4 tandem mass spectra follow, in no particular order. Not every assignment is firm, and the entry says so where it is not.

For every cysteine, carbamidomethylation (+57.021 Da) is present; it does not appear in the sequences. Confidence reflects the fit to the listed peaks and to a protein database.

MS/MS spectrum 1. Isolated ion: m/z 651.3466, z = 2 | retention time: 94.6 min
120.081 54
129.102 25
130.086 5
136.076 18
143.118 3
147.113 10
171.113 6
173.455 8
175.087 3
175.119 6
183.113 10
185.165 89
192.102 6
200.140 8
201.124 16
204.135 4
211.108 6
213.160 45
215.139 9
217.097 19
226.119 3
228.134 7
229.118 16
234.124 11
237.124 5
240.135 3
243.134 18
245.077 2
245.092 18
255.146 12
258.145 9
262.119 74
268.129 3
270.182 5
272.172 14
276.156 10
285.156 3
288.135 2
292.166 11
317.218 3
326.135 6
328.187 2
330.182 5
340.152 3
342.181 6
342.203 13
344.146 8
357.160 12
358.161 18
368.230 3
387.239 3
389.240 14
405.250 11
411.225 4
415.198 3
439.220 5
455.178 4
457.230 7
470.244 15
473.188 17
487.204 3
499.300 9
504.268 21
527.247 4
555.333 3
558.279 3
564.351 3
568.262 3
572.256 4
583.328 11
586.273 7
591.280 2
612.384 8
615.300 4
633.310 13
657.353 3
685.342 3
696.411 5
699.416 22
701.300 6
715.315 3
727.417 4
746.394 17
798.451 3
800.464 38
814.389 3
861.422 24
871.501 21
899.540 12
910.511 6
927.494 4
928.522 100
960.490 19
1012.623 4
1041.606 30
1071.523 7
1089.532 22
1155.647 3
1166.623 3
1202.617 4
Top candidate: VLEVDLEDLEK, probability 0.99
Marked peaks:
- y1-H2O, 129.102
- y1-NH3, 130.086
- y1, 147.113
- a2, 185.165
- b2, 213.160
- y2-H2O, 258.145
- y2, 276.156
- internal-EVD-H2O, 326.135
- internal-VDL, 328.187
- internal-DLE-H2O, 340.152
- b3, 342.203
- internal-EVD, 344.146
- internal-DLE, 358.161
- y3, 389.240
- internal-LEVD, 457.230
- internal-DLED, 473.188
- internal-EDLE, 487.204
- y4, 504.268
- y5-H2O, 615.300
- y5, 633.310
- y6, 746.394
- y7, 861.422
- y8, 960.490
- y9-H2O, 1071.523
- y9, 1089.532
- y10, 1202.617
Likely also present: FNIGATSINLPR/2 at m/z 651.86, with y1 175.119, b2 262.119, y2 272.172, y4 499.300, y5 612.384, y6 699.416, y7 800.464, y8 871.501, y9 928.522, y10 1041.606, y11 1155.647

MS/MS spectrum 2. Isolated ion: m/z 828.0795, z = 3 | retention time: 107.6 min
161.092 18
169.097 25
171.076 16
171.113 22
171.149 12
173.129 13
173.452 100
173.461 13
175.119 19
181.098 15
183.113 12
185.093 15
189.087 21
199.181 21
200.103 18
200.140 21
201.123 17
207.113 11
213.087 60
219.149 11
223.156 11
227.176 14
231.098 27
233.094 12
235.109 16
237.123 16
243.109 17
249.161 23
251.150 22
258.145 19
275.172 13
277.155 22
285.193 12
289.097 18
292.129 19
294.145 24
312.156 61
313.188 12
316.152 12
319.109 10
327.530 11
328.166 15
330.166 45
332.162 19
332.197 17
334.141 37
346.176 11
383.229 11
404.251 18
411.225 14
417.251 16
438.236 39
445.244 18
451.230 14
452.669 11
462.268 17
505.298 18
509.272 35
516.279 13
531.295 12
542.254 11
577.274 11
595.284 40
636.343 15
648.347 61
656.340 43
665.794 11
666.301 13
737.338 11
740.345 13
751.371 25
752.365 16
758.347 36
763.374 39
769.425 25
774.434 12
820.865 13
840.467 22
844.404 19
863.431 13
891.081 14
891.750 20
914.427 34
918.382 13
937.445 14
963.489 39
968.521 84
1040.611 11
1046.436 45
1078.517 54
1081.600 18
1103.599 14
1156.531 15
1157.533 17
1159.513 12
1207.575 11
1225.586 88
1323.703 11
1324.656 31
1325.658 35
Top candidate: LHTNEYCQLNGAIGAALFAYQK, probability 0.70; else IHTNEYCQLNGAIGAALFAYQK, probability 0.25
Mass alone cannot separate the I and L versions.
Marked peaks, assuming the first:
- internal-GAA, 200.103
- a2, 223.156
- internal-NGA, 243.109
- b2, 251.150
- y2-NH3, 258.145
- y2, 275.172
- internal-AIGA, 313.188
- internal-ALF, 332.197
- y3, 438.236
- y4, 509.272
- b5-H2O, 577.274
- b5, 595.284
- y5, 656.340
- b11^2, 665.794
- b11^2 iso1, 666.301
- b6-H2O, 740.345
- b6, 758.347
- y6, 769.425
- y7, 840.467
- b7, 918.382
- y9, 968.521
- b8, 1046.436
- y10, 1081.600
- b9, 1159.513
- y13, 1323.703

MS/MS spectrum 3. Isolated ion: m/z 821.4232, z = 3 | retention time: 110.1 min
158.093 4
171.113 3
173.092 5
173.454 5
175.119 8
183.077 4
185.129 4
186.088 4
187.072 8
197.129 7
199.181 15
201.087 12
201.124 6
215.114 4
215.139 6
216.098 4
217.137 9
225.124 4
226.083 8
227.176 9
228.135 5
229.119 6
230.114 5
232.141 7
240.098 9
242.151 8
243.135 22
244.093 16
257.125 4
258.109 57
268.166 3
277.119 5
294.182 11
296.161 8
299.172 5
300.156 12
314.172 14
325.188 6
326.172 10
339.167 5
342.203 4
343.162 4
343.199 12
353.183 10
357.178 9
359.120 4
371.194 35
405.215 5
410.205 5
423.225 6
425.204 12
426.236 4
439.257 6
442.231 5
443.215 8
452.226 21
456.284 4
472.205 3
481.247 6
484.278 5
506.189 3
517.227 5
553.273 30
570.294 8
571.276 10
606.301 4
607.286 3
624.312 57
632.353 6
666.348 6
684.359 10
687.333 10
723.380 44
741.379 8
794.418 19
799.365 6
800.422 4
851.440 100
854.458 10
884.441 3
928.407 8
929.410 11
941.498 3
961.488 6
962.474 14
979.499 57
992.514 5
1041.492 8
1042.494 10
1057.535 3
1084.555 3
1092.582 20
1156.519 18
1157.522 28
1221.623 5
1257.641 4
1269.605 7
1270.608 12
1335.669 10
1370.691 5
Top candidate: EALEQIGLSSVNELQGAVATGYGR, probability 0.99
Marked peaks:
- y1-NH3, 158.093
- internal-IG, 171.113
- a2, 173.092
- y1, 175.119
- b2-H2O, 183.077
- internal-AL, 185.129
- internal-QG, 186.088
- b2, 201.087
- internal-LS, 201.124
- y2-NH3, 215.114
- internal-LE-CO, 215.139
- internal-NE-CO, 216.098
- internal-LE-H2O, 225.124
- internal-NE-H2O, 226.083
- internal-GAV, 228.135
- internal-ATG, 230.114
- y2, 232.141
- internal-EQ-H2O, 240.098
- internal-QI, 242.151
- internal-LE, 243.135
- internal-NE, 244.093
- internal-QGA, 257.125
- internal-EQ, 258.109
- b3-H2O, 296.161
- internal-QIG, 299.172
- b3, 314.172
- internal-NEL-H2O, 339.167
- internal-VNE, 343.162
- internal-AVAT, 343.199
- internal-LEQ-H2O, 353.183
- internal-NEL, 357.178
- internal-LEQ, 371.194
- b4-H2O, 425.204
- internal-ALEQ, 442.231
- b4, 443.215
- y4, 452.226
- y10-H2O^2, 481.247
- internal-LEQI, 484.278
- y5, 553.273
- b5, 571.276
- y6-H2O, 606.301
- y6-NH3, 607.286
- y6, 624.312
- b6-H2O, 666.348
- b6, 684.359
- y7, 723.380
- b7, 741.379
- y8, 794.418
- y9, 851.440
- b8, 854.458
- b9, 941.498
- y10-H2O, 961.488
- y10-NH3, 962.474
- y10, 979.499
- y11, 1092.582
- y12, 1221.623
- y13, 1335.669
- b13, 1370.691

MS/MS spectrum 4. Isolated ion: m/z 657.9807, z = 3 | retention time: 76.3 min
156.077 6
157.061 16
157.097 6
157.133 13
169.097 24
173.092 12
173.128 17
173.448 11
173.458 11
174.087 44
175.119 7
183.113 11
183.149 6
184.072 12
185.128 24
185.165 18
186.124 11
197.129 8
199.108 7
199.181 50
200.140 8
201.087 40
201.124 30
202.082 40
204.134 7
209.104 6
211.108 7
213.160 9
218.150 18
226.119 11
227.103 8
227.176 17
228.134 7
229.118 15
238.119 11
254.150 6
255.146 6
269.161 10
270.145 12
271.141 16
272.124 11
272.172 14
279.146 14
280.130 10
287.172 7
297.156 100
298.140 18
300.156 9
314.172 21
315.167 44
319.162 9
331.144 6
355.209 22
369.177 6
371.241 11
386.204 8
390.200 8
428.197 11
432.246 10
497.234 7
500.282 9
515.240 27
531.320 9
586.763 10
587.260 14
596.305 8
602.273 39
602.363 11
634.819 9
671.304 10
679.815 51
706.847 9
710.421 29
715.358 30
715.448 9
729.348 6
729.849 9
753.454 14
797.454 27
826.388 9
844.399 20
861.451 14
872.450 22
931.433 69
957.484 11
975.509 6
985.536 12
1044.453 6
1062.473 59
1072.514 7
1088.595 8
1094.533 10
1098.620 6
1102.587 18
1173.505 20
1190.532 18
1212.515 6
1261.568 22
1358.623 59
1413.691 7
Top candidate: NSLAEVPAQMSELSCHAK, probability 0.99
Marked peaks:
- internal-LA-CO, 157.133
- internal-PA, 169.097
- internal-AE-CO, 173.092
- a2, 174.087
- b2-H2O, 184.072
- internal-LA, 185.128
- internal-VP, 197.129
- y2-H2O, 200.140
- internal-AE, 201.087
- y2-NH3, 201.124
- b2, 202.082
- internal-HA, 209.104
- internal-EV-H2O, 211.108
- y2, 218.150
- internal-EV, 229.118
- a3, 287.172
- b3-H2O, 297.156
- b3-NH3, 298.140
- internal-AEV, 300.156
- internal-LAE, 314.172
- b3, 315.167
- internal-AQM, 331.144
- y3, 355.209
- b4-NH3, 369.177
- b4, 386.204
- internal-PAQM, 428.197
- b5-H2O, 497.234
- y10-H2O^2, 586.763
- y10-NH3^2, 587.260
- b6-H2O, 596.305
- y5, 602.273
- y12-NH3^2, 671.304
- y12^2, 679.815
- y6, 715.358
- y13^2, 729.348
- y13^2 iso1, 729.849
- y7-H2O, 826.388
- y7, 844.399
- y8, 931.433
- y9-H2O, 1044.453
- y9, 1062.473
- y10-NH3, 1173.505
- y10, 1190.532
- y11, 1261.568
- y12, 1358.623

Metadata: Biological source: Fusobacterium nucleatum subsp. nucleatum ATCC 23726. Digestion protease: trypsin. The measurements used Orbitrap Fusion as the mass spectrometer and HCD for fragmentation.